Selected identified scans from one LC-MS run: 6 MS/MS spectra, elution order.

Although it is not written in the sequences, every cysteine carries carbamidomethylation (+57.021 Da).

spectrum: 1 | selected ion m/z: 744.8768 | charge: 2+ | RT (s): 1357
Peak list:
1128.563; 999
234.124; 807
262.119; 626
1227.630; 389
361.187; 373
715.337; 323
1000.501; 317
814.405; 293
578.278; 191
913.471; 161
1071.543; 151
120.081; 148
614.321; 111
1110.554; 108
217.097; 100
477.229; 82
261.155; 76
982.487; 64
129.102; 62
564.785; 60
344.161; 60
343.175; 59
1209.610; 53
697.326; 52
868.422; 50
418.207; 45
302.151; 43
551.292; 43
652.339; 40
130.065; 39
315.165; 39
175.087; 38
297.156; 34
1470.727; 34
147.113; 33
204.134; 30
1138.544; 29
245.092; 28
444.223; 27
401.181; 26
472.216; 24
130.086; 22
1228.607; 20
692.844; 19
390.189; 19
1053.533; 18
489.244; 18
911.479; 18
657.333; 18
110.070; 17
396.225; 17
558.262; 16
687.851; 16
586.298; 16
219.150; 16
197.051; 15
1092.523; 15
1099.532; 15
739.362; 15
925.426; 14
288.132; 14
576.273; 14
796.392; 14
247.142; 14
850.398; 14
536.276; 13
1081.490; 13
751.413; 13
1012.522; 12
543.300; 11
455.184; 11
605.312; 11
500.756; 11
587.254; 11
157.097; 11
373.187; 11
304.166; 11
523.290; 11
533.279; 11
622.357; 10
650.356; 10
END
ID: NFVGASVVHTSEGGK
Match confidence: 0.99
Competing matches: n/a
Modifications: none
Calculated mass: 1487.7369 Da
Cleavages seen: 13 of 14
Residues whose order the peaks leave open: S11-E12
Interpreted peaks: 1128.563 is y12 | 234.124 is a2 | 262.119 is b2 | 1227.630 is y13 | 361.187 is b3 | 715.337 is y7 | 1000.501 is y10 | 814.405 is y8 | 578.278 is y6 | 913.471 is y9 | 1071.543 is y11 | 120.081 is immonium F | 614.321 is y13^2 | 1110.554 is y12-18 | 477.229 is y5 | 261.155 is y3 | 982.487 is y10-18 | 129.102 is y1-18 | 564.785 is y12^2 | 344.161 is b3-17 | 343.175 is b3-18 | 1209.610 is y13-18 | 697.326 is y7-18 | 418.207 is b4 | 315.165 is int VGAS | 147.113 is y1 | 204.134 is y2 | 245.092 is b2-17 | 401.181 is b4-17 | 472.216 is b5-17 | 130.086 is y1-17 | 1228.607 is b12 | 1053.533 is y11-18 | 489.244 is b5 | 911.479 is b9 | 657.333 is b7-18 | 110.070 is immonium H | 558.262 is b6-18 | 687.851 is y14^2 | 219.150 is int FV-28 | 576.273 is b6 | 796.392 is y8-18 | 247.142 is int FV | 536.276 is y11^2 | 1012.522 is b10 | 605.312 is y13-18^2 | 500.756 is y10^2 | 157.097 is int VG | 304.166 is int FVG

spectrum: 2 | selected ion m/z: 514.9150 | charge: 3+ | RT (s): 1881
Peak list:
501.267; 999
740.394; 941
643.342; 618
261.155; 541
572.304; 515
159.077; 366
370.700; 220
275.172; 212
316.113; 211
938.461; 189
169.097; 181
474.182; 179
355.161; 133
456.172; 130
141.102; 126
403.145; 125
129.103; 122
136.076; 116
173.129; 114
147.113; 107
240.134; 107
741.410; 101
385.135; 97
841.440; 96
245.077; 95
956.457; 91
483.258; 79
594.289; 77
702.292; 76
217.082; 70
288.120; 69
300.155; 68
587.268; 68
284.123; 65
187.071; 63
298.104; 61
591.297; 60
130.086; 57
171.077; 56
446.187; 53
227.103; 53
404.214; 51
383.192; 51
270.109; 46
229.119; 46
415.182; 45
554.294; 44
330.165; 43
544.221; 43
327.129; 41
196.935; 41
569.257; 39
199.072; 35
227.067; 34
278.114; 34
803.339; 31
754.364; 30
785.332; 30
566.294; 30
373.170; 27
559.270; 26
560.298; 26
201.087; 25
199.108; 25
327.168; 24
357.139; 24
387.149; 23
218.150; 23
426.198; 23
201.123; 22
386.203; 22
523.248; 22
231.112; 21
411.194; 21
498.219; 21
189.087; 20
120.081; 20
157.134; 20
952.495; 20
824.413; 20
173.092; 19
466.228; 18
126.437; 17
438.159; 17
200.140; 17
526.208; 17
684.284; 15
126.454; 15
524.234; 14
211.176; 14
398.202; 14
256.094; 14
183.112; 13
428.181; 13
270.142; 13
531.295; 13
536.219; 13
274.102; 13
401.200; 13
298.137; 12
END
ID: SAEDALDTPAAPEGAK
Match confidence: 0.99
Competing matches: n/a
Modifications: none
Calculated mass: 1541.7209 Da
Cleavages seen: 14 of 15
Residues whose order the peaks leave open: S1-A2
Interpreted peaks: 501.267 is y5 | 740.394 is y8 | 643.342 is y7 | 572.304 is y6 | 159.077 is b2 | 370.700 is y8^2 | 275.172 is y3 | 316.113 is int AED | 938.461 is y10-18 | 169.097 is int PA | 474.182 is b5 | 355.161 is int APEG | 456.172 is b5-18 | 141.102 is int PA-28 | 403.145 is b4 | 129.103 is y1-18 | 147.113 is y1 | 240.134 is int PAA | 385.135 is b4-18 | 841.440 is y9 | 245.077 is int ED | 483.258 is y5-18 | 702.292 is b7 | 217.082 is int DT | 288.120 is b3 | 300.155 is int DAL | 587.268 is b6 | 284.123 is int PEG | 187.071 is int DA | 298.104 is int AED-18 | 130.086 is y1-17 | 446.187 is a5 | 227.103 is int PE | 404.214 is y4 | 270.109 is b3-18 | 229.119 is int LD | 415.182 is int DALD | 554.294 is y6-18 | 330.165 is int LDT | 569.257 is b6-18 | 199.072 is int DT-18 | 227.067 is int ED-18 | 803.339 is b8 | 785.332 is b8-18 | 559.270 is a6 | 201.087 is int AE | 199.108 is int TP | 387.149 is int AEDA | 218.150 is y2 | 201.123 is y2-17 | 386.203 is y4-18 | 523.248 is int PAAPEG | 189.087 is int DT-28 | 824.413 is y9-17 | 173.092 is int AE-28 | 466.228 is int PAAPE | 200.140 is y2-18 | 684.284 is b7-18 | 298.137 is int APE

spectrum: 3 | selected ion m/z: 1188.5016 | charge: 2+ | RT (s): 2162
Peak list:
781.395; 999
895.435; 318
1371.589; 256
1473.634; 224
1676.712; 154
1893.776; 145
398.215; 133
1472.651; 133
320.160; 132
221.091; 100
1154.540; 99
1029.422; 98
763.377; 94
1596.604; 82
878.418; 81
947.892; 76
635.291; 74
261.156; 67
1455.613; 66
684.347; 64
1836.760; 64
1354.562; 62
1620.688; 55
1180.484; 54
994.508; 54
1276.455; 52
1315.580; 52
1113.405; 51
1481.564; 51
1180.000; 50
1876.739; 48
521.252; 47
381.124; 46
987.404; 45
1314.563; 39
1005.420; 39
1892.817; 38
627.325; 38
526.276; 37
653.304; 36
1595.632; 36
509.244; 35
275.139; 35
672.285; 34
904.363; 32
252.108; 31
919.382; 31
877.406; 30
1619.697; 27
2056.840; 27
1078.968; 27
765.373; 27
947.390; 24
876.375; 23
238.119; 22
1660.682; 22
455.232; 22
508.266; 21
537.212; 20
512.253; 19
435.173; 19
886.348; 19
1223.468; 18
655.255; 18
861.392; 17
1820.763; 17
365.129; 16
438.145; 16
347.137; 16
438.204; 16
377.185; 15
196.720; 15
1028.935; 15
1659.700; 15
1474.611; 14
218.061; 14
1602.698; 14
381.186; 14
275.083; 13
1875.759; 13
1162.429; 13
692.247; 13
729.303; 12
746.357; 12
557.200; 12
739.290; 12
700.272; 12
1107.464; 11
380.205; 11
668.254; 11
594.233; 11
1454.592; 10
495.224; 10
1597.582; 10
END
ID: YGVYGCGFTGCCVNPGTQHNK
Match confidence: 0.99
Competing matches: n/a
Modifications: only the fixed ones
Calculated mass: 2374.9882 Da
Cleavages seen: 18 of 20
Residues whose order the peaks leave open: Y1-G2, N20-K21
Interpreted peaks: 781.395 is y7 | 895.435 is y8 | 1371.589 is y12 | 1676.712 is y15 | 1893.776 is y17 | 398.215 is y3 | 1472.651 is y13 | 320.160 is b3 | 221.091 is b2 | 1154.540 is y10 | 763.377 is y7-18 | 878.418 is y8-17 | 635.291 is int PGTQHN | 261.156 is y2 | 1455.613 is y13-17 | 684.347 is y6 | 1836.760 is y16 | 1354.562 is y12-17 | 994.508 is y9 | 1481.564 is b13 | 1180.000 is precursor-17^2 | 1876.739 is y17-17 | 381.124 is int YGC | 987.404 is b9-18 | 1314.563 is y11 | 1005.420 is b9 | 627.325 is y5 | 526.276 is y4 | 1595.632 is b14 | 509.244 is y4-17 | 672.285 is a6 | 904.363 is b8 | 252.108 is int HN | 1619.697 is y14 | 2056.840 is y18 | 947.390 is y17^2 | 876.375 is a8 | 508.266 is y4-18 | 886.348 is b8-18 | 365.129 is int CGF | 438.145 is int YGCG | 377.185 is int GVYG | 1028.935 is y18^2 | 1659.700 is y15-17 | 218.061 is int GC | 1602.698 is y14-17 | 381.186 is y3-17 | 275.083 is int GCG | 1875.759 is y17-18 | 739.290 is b7-18 | 700.272 is b6 | 380.205 is y3-18

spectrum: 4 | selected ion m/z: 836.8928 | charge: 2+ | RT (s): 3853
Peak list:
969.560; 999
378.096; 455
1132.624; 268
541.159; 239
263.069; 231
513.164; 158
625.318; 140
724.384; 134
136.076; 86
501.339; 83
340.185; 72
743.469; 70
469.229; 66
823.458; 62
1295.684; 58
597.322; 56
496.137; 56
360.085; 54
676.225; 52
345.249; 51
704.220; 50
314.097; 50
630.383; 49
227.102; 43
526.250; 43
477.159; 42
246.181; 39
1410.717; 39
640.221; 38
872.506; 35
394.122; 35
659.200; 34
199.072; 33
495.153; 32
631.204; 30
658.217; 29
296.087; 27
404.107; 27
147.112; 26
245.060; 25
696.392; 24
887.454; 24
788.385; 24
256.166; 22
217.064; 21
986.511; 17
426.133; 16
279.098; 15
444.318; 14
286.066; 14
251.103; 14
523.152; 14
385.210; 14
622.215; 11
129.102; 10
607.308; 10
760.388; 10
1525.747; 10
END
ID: M(ox)DDYYPELEGVVVK
Match confidence: 0.99
Competing matches: n/a
Modifications: oxidation on M1
Calculated mass: 1671.7702 Da
Cleavages seen: 13 of 13
Residues whose order the peaks leave open: none
Interpreted peaks: 969.560 is y9 | 378.096 is b3 | 1132.624 is y10 | 541.159 is b4 | 263.069 is b2 | 513.164 is a4 | 625.318 is int PELEGV | 136.076 is immonium Y | 501.339 is y5 | 340.185 is int PEL | 743.469 is y7 | 469.229 is int PELE | 1295.684 is y11 | 360.085 is b3-18 | 676.225 is a5 | 345.249 is y3 | 704.220 is b5 | 314.097 is b3-64 | 630.383 is y6 | 227.102 is int PE | 526.250 is int PELEG | 477.159 is b4-64 | 246.181 is y2 | 1410.717 is y12 | 640.221 is b5-64 | 872.506 is y8 | 394.122 is int DDY | 199.072 is b2-64 | 147.112 is y1 | 245.060 is b2-18 | 256.166 is int GVV | 279.098 is int DY | 444.318 is y4 | 251.103 is int DY-28 | 523.152 is b4-18 | 385.210 is int EGVV | 129.102 is y1-18 | 1525.747 is y13

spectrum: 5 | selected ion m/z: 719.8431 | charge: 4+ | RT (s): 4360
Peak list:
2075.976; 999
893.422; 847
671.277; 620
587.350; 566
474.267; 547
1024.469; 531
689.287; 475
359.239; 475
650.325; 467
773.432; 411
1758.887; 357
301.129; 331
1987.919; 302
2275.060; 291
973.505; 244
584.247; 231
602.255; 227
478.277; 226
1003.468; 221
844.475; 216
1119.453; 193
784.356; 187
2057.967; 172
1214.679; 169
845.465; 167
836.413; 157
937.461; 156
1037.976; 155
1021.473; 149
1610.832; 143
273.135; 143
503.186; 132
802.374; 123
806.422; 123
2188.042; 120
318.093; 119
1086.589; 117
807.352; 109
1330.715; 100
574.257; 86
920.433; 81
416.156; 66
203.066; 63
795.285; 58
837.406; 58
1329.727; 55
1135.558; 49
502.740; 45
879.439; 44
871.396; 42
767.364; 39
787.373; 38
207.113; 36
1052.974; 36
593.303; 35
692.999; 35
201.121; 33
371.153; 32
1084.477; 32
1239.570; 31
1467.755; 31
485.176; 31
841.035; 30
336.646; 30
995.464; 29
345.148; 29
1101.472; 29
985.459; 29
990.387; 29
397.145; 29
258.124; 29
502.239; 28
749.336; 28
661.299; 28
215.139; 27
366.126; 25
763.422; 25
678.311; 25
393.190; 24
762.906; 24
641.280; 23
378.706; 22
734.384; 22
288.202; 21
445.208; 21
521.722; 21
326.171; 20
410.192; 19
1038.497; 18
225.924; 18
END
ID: HYDSVSISDDFSGHDKLEAWIDAIR
Match confidence: 0.99
Competing matches: n/a
Modifications: none
Calculated mass: 2875.3413 Da
Cleavages seen: 19 of 24
Residues whose order the peaks leave open: H1-Y2, S12-H14, I24-R25
Interpreted peaks: 671.277 is b6-18 | 587.350 is y5 | 474.267 is y4 | 689.287 is b6 | 359.239 is y3 | 773.432 is y6 | 301.129 is b2 | 1987.919 is y17 | 2275.060 is y20 | 973.505 is y8 | 584.247 is b5-18 | 602.255 is b5 | 844.475 is y7 | 1119.453 is b10 | 784.356 is b7-18 | 2057.967 is y18-17 | 1214.679 is y10 | 1037.976 is y18^2 | 1610.832 is y14 | 273.135 is a2 | 503.186 is b4 | 802.374 is b7 | 2188.042 is y19 | 318.093 is int SDD | 1086.589 is y9 | 574.257 is a5 | 416.156 is b3 | 203.066 is int DS | 1329.727 is y11 | 879.439 is y15^2 | 871.396 is b8-18 | 485.176 is b4-18 | 345.148 is b6^2 | 985.459 is y17-18^2 | 397.145 is int SGHD | 258.124 is int AW | 366.126 is int YDS | 678.311 is b18^3 | 378.706 is y6-17^2 | 288.202 is y2 | 445.208 is b8^2

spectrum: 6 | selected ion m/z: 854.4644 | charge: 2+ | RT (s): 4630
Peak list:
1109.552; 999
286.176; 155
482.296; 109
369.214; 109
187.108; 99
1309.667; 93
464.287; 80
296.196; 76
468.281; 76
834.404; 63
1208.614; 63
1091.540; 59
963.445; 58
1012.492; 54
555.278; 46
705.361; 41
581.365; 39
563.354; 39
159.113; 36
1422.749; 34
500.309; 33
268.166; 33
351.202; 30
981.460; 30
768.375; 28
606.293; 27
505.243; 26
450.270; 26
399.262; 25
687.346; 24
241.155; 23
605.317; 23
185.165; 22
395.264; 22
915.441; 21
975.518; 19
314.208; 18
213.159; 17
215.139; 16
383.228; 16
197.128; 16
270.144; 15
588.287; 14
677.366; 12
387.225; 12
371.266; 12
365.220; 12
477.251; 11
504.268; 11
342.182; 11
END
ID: SVVITVPPFYTVEEK
Match confidence: 0.99
Competing matches: n/a
Modifications: none
Calculated mass: 1706.9131 Da
Cleavages seen: 10 of 14
Residues whose order the peaks leave open: S1-V2, V12-K15
Interpreted peaks: 1109.552 is y9 | 286.176 is b3 | 482.296 is b5-18 | 187.108 is b2 | 1309.667 is y11 | 296.196 is int VIT-18 | 1208.614 is y10 | 1091.540 is y9-18 | 1012.492 is y8 | 555.278 is y9^2 | 705.361 is int PPFYTV | 581.365 is b6-18 | 159.113 is a2 | 1422.749 is y12 | 500.309 is b5 | 268.166 is b3-18 | 768.375 is y6 | 606.293 is int PPFYT | 505.243 is int PPFY | 399.262 is b4 | 605.317 is y5 | 185.165 is int VI-28 | 915.441 is y7 | 314.208 is int VIT | 213.159 is int VI | 215.139 is int IT | 197.128 is int VP | 588.287 is y5-17 | 371.266 is a4 | 504.268 is y4 | 342.182 is int PPF

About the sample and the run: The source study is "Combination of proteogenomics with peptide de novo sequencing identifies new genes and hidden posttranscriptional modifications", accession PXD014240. The sample analysed here came from Sordaria macrospora. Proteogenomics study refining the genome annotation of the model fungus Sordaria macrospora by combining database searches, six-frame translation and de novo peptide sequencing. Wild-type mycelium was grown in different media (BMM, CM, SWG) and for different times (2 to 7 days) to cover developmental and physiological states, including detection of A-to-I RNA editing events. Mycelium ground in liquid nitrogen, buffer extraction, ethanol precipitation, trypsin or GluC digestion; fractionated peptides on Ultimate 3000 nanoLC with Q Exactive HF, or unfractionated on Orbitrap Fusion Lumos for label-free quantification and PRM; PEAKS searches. Sample details: strain: R19027 (wild type); genotype: wild type; genome: PRJNA391581; material: mycelium; time: 7 days; medium: BMM liquid medium; method: trypsin digestion, pH 8. Proteolytic enzyme: trypsin.